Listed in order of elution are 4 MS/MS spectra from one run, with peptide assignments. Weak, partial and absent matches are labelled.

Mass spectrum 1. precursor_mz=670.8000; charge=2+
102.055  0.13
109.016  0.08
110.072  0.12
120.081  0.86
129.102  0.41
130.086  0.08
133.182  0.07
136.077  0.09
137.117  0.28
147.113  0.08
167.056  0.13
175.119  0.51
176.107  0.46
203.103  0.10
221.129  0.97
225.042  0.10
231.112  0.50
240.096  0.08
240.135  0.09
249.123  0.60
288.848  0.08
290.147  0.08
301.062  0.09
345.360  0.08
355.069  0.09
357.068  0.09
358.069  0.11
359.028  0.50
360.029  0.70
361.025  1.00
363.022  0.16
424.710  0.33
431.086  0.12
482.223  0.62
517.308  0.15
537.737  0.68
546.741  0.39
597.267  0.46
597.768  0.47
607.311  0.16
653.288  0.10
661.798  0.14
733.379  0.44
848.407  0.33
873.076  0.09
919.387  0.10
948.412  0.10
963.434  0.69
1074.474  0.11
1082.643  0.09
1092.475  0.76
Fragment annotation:
mz,ion
102.055,imm. E
120.081,imm. F
175.119,y1
221.129,a2
231.112,b2-H2O
249.123,b2
290.147,y2
424.710,y7^2
482.223,y8^2
517.308,y4
537.737,y9-H2O^2
546.741,y9^2
597.267,y10^2
597.768,y10^2 isotope
661.798,p-H2O^2
733.379,y6
848.407,y7
963.434,y8
1074.474,y9-H2O
1092.475,y9
Best hit: FTEN(deam)DSEKVDR (99%)
Error: -2.8 ppm
Cleavages seen: 8 of 10
Source protein: Beta-catenin-like protein 1 (CTNNBL1, Q8WYA6)
Protein's organism: Homo sapiens
Neutral mass: 1339.585 Da

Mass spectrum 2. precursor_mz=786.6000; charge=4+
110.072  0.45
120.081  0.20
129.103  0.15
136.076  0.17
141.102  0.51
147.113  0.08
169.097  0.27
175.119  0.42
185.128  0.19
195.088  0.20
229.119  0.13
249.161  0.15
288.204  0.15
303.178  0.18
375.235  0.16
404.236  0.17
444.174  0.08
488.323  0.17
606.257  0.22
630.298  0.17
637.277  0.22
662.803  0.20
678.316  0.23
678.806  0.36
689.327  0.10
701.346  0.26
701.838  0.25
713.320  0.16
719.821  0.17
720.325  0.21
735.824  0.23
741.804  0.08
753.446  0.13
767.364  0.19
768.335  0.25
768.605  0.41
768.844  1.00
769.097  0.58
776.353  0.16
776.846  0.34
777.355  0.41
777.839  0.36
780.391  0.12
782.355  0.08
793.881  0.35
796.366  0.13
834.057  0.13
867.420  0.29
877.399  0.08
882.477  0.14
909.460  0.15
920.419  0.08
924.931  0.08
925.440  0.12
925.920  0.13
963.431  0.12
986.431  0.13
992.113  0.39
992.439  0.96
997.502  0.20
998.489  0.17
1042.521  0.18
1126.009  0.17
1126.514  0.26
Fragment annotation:
mz,ion
110.072,imm. H
120.081,imm. F
141.102,a2
169.097,b2
175.119,y1
303.178,y2
689.327,y5
701.346,y12^2
768.844,y27^4
769.097,y27^4 isotope
782.355,p-NH3^4
793.881,y14^2
867.420,y15^2
877.399,y23^3
920.419,y24^3
924.931,y16^2
925.440,y16^2 isotope
963.431,y25^3
992.439,y26^3
1042.521,y8
1126.009,y20^2
1126.514,y20^2 isotope
Best hit: APSEEELHGDQ(deam)TDFGQGSQSPQKQEEQR (75%) / APSEEELHGDQTDFGQGSQSPQKQEEQR at M+1 (15%)
A deamidated peptide is hard to tell from a heavier isotope of the unmodified one.
Source protein: Protein phosphatase Slingshot homolog 3 (SSH3, Q8TE77)
Protein's organism: Homo sapiens
Neutral mass: 3142.371 Da

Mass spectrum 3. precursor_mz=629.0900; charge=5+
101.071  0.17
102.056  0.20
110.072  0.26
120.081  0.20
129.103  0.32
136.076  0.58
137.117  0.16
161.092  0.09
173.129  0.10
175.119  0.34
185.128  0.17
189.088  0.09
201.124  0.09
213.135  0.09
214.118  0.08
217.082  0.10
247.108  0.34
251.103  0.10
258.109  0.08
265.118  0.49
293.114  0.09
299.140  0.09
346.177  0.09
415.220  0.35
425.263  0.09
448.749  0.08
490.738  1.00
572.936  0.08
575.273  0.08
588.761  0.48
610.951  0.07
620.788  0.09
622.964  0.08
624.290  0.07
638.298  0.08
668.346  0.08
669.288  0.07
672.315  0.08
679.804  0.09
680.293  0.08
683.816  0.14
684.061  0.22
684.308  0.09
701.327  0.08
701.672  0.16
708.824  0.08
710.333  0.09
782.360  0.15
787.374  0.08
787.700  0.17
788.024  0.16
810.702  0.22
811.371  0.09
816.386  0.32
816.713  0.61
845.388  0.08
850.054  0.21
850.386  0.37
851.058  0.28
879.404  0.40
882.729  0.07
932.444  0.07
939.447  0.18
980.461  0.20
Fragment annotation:
mz,ion
101.071,imm. Q
102.056,a1
110.072,imm. H
136.076,imm. Y
175.119,y1
213.135,y3^2
265.118,a2
293.114,b2
425.263,y3
668.346,y5
672.315,y16^3
701.327,y17^3
787.374,y19^3
816.386,y20^3
816.713,y20^3 isotope
850.054,y21^3
850.386,y21^3 isotope
939.447,y15^2
Best hit: EYVNSTSEESHDEDEIRPVQQQDLHR at M+1 (90%)
Cleavages seen: 10 of 25
Source protein: Outer mitochondrial transmembrane helix translocase (ATAD1, Q8NBU5)
Protein's organism: Homo sapiens
Neutral mass: 3140.414 Da (M+1 peak)

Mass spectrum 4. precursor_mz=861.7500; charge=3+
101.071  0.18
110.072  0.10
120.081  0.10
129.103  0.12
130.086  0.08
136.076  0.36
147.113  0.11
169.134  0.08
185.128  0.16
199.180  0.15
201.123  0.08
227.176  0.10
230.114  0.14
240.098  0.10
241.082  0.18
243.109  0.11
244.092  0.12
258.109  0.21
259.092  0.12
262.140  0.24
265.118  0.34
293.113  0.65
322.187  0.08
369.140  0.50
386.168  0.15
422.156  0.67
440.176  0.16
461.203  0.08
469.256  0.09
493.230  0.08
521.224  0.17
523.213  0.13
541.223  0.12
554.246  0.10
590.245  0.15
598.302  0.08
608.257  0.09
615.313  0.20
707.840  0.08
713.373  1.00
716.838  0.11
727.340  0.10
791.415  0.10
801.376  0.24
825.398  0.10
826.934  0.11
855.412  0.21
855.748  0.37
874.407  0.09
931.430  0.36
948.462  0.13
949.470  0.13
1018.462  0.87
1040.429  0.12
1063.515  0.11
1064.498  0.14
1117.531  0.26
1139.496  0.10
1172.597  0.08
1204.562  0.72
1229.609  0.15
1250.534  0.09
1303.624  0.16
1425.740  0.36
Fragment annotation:
mz,ion
101.071,a1
110.072,imm. H
129.103,y1-H2O
130.086,y1-NH3
136.076,imm. Y
147.113,y1
185.128,int(LA)
201.123,int(LS)
230.114,a2
240.098,b2-H2O
241.082,b2-NH3
243.109,int(NAG)
244.092,int(EN)
258.109,b2
259.092,int(EE)
262.140,y2
265.118,int(YE-CO)
293.113,int(YE)
369.140,b3-NH3
386.168,b3
440.176,b4-NH3
541.223,b5-NH3
554.246,y4
608.257,y5-NH3
615.313,y11^2
713.373,y13^2
791.415,y15^2
825.398,y7
826.934,y16^2
855.412,p-H2O^3
855.748,p-NH3^3
1040.429,b10-H2O
1063.515,y20^2
1139.496,b11-H2O
1172.597,y10
1229.609,y11
1425.740,y13
Best hit: QEQATEENAGVPVGPHLSLAYEDK at M+1 (90%)
Cleavages seen: 12 of 23
Source protein: Paired amphipathic helix protein Sin3a (SIN3A, Q96ST3)
Protein's organism: Homo sapiens
Neutral mass: 2582.228 Da (M+1 peak)

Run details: The biological source of the sample is Homo sapiens. Experimental condition: material: prostate tissue, FFPE radical prostatectomy; method: Super-SILAC spike-in standard, Q Exactive; extract: whole cell protein extract, FASP digest, SAX fractionation. Protease for the digest: trypsin. Which fragmentation method? HCD.